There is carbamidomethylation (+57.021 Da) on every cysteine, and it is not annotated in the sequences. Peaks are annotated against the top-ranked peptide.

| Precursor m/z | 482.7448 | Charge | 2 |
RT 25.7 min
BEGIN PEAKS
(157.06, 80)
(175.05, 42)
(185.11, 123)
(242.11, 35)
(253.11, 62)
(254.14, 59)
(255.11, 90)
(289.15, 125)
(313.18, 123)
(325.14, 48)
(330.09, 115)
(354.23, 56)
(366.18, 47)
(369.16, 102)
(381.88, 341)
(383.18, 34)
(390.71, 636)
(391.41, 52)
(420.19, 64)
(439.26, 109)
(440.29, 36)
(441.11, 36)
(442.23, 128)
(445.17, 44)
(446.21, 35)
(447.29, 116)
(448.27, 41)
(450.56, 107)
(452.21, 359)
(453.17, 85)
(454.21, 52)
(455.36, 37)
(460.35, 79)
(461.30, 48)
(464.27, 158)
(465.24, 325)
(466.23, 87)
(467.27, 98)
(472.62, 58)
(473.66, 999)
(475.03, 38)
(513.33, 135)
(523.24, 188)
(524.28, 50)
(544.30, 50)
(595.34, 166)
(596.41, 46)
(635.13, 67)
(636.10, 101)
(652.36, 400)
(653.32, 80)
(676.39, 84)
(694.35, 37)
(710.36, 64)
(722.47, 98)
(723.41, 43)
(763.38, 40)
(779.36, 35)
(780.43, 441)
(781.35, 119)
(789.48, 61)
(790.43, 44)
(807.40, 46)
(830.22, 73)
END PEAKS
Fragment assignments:
175.05	y1
289.15	y2
452.21	y3
523.24	y4
652.36	y5
780.43	y6
390.71	y6(2+)
447.29	y7(2+)
185.11	b2
313.18	b3
442.23	b4
513.33	b5
676.39	b6
763.38	y6-17
381.88	y6-18(2+)
157.06	y1-18 or a2
473.66	p-18(2+)
453.17	y3 iso1
524.28	y4 iso1
653.32	y5 iso1
781.35	y6 iso1
Sequences that fit: {"AIQEAYNR": 0.99}
Calculated mass: 963.4774 Da | Mass error: -2.4 ppm | From protein: UvrABC system protein B (uvrB, A0A7V9Z869) | Taxon: Thermaerobacillus caldiproteolyticus

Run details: Organism(s): Thermaerobacillus caldiproteolyticus. Conditions of this sample: strain: 1A02591; material: culture supernatant (secretome); medium: casein medium (0.3% casein, 0.2% yeast extract, artificial seawater, pH 7.5); time: 12 h growth at 55°C; extract: TCA/acetone precipitated proteins, trypsin digest; genome: JAEILW000000000. The protease here was trypsin. Acquired on LTQ Orbitrap Elite with CID. Fragment tolerance: 0.5 m/z.